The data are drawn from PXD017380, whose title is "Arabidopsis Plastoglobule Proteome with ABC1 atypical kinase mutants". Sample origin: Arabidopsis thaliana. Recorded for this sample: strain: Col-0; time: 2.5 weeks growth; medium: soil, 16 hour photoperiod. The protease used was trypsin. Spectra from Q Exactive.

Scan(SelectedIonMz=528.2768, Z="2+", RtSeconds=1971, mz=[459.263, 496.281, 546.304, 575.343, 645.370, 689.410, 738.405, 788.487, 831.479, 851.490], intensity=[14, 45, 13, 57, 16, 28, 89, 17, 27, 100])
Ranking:
#1 GM[+15.9949]IYSLLDK (confidence 90%)
PTMs: oxidation on M2 | Theoretical neutral mass: 1054.5369 Da | Error: +2.0 ppm | Bonds covered: 3 of 8 | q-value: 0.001 | Neutral mass: 1054.539 Da
Peak annotations:
575.343	y5
738.405	y6
851.490	y7